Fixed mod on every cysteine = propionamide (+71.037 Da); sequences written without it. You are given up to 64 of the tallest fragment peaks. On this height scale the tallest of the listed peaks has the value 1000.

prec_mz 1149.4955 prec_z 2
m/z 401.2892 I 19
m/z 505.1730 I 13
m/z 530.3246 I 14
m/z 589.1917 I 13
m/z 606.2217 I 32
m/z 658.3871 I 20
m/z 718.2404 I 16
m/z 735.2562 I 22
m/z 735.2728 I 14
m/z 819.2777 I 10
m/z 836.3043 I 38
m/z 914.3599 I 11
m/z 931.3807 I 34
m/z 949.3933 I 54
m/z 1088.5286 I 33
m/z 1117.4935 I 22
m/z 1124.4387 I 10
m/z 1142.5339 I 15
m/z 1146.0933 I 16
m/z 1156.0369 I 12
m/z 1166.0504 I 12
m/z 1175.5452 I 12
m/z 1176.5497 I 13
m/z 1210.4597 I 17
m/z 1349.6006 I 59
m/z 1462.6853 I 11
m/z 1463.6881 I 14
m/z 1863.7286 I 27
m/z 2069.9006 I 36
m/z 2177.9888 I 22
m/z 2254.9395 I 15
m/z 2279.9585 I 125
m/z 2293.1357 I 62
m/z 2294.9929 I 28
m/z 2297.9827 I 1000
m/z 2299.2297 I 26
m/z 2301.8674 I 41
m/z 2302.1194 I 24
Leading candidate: NNM(ox)ETETLCSDEDAQELLR [near certain, 99%]
Elemental formula: C90H148N26O40S2; Matched intensity: 77%; Bond coverage: 11 of 18; Source protein: Rap guanine nucleotide exchange factor 2 (RAPGEF2, Q9Y4G8); Protein positions: 689-707; Taxon: Homo sapiens
Fragment annotation: 401.2892 -> y3, 505.1730 -> b4, 530.3246 -> y4, 589.1917 -> b5-NH3, 606.2217 -> b5, 658.3871 -> y5, 718.2404 -> b6-NH3, 735.2562 -> b6, 819.2777 -> b7-NH3, 836.3043 -> b7, 931.3807 -> b8-H2O, 949.3933 -> b8, 1088.5286 -> y9, 1117.4935 -> parent-CH4SO++, 1175.5452 -> y10, 1176.5497 -> y10 isotope, 1210.4597 -> b10, 1349.6006 -> y11, 1462.6853 -> y12, 1463.6881 -> y12 isotope, 2069.9006 -> y17, 2297.9827 -> parent

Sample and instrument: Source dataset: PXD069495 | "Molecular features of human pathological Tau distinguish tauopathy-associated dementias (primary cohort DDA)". The sample is from Homo sapiens. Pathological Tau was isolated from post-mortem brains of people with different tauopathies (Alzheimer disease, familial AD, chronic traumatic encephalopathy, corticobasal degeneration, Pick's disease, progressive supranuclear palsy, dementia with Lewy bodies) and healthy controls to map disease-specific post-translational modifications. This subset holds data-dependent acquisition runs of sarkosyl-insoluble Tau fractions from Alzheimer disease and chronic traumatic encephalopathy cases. Experimental condition: material: cerebral cortex; clinical group: chronic traumatic encephalopathy; extract: sarkosyl-insoluble fraction. Proteins were proteolysed with trypsin. Instrument of acquisition: timsTOF Pro.